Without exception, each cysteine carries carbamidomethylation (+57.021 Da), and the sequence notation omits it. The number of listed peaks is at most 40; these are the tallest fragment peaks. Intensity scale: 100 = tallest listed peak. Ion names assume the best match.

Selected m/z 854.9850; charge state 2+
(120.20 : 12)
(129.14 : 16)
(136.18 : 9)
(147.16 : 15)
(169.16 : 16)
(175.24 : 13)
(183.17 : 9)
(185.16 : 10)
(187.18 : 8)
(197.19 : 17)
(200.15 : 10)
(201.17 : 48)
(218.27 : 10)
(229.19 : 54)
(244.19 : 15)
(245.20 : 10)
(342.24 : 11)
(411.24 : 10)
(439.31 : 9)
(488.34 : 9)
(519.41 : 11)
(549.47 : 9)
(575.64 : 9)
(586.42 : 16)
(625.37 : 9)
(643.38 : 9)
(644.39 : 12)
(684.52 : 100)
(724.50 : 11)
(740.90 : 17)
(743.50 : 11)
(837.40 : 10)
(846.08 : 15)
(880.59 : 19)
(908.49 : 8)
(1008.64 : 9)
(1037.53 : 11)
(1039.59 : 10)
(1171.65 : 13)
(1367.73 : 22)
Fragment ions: 147.16 [y1 +K], 218.27 [y2 +A], 644.39 [y6], 743.50 [y7 +V], 880.59 [y8 +H], 1008.64 [y9 +Q], 1171.65 [y10 +Y], 586.42 [y10^2], 1367.73 [y12 +PV], 684.52 [y12^2], 740.90 [y13^2 +L], 229.19 [b2 +DI], 342.24 [b3 +L], 439.31 [b4 +P], 625.37 [b11^2], 129.14 [y1-18], 200.15 [y2-18], 201.17 [a2], 411.24 [a4], 846.08 [prec-18^2], 136.18 [imm(Y)]
Proposed sequence: DILPVYQHVLAELAK
Estimated probability: 99%
Theoretical neutral mass: 1707.9560 Da
Intensity explained: 68%
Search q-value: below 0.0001
Order not fixed by the main ion series: D1-I2, L10-A11, E12-L13

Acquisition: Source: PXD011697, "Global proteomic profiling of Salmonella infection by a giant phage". Recorded for this sample: organism: Salmonella enterica serovar Typhimurium; material: cells; medium: M9CA medium with glucose. Protease used: trypsin. These spectra were measured on Orbitrap Fusion Lumos. Expect fragment mass errors of up to 0.5 m/z.